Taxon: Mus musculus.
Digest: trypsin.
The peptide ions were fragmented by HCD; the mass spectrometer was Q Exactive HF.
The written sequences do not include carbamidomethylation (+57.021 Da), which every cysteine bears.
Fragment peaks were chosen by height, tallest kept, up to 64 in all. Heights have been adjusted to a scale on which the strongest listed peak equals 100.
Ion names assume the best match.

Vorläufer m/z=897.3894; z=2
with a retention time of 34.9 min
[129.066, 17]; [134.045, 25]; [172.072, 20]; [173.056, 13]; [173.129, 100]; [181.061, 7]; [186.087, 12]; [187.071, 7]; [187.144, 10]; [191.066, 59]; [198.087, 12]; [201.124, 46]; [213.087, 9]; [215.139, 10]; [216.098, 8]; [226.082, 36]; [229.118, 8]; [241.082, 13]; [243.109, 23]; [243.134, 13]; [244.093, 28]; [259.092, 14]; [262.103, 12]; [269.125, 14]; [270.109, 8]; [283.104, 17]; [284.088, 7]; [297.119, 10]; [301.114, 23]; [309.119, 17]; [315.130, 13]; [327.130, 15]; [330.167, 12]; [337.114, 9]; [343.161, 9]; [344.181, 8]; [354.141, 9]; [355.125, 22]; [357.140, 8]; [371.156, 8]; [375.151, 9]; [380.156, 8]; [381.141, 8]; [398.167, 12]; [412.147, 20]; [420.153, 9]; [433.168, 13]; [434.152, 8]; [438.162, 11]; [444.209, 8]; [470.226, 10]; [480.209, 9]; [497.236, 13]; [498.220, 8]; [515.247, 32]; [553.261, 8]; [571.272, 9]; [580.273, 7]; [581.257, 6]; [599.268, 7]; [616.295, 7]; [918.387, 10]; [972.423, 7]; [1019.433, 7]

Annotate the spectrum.
- 134.045: y1
- 191.066: y2
- 262.103: y3
- 433.168: y5
- 201.124: b2
- 330.167: b3
- 444.209: b4
- 515.247: b5
- 616.295: b6
- 173.056: y2-H2O
- 244.093: y3-H2O
- 301.114: y4-H2O
- 497.236: b5-H2O
- 498.220: b5-NH3
- 599.268: b6-NH3
- 972.423: b10-H2O
- 173.129: a2
- 129.066: int GA
- 172.072: int NG
- 186.087: int NA
- 187.071: int GE
- 187.144: int TL-CO
- 215.139: int TL
- 229.118: int VE
- 241.082: int EE-H2O
- 243.109: int NGA
- 243.134: int LE
- 259.092: int EE
- 297.119: int ENA-H2O
- 315.130: int ENA
- 343.161: int VEN
- 344.181: int ETL
- 375.151: int TSGE

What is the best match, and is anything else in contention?
TVENATSGETLEENGAGD
Certainty: confident, 99%

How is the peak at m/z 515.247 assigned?
m/z 515.247 = b5; the first 5 residues (TVENA), charge 1+.

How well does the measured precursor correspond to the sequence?
The mass error is +2.4 ppm, as the calculated m/z is 897.3872.